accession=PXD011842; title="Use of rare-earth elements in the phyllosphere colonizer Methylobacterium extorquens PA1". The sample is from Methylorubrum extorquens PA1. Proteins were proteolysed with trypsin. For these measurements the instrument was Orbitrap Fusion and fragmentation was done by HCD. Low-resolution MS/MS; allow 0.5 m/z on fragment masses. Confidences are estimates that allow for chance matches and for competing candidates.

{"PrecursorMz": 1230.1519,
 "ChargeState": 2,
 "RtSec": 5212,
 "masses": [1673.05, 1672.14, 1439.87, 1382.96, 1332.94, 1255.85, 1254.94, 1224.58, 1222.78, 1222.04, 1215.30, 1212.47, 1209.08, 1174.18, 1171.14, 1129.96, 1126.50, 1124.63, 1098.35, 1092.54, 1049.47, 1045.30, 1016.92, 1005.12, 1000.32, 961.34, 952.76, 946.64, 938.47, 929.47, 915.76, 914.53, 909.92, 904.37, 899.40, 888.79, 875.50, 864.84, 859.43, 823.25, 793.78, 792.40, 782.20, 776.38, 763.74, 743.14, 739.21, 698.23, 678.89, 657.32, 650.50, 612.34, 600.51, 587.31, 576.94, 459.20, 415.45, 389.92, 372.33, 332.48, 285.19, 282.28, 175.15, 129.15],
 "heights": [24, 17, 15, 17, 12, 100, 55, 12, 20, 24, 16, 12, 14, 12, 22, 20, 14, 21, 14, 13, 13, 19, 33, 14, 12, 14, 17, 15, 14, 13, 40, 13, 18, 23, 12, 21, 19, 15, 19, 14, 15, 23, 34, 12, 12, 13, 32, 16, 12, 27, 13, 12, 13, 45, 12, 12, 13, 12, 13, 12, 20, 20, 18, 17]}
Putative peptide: LVSEEMVASMKPGSVLVDLAVER (good)
Formula: C106H183N27O35S2
Precursor error: +3.3 ppm
Intensity explained: 19%
Cleavages seen: 8 of 22
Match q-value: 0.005
Labelled peaks:
- 1254.94: y12
- 587.31: y5
- 282.28: b3-H2O
- 859.43: b8
- 175.15: y1
- 1382.96: y13
- 1672.14: y16
- 946.64: b9
- 1049.47: a10
- 914.53: y8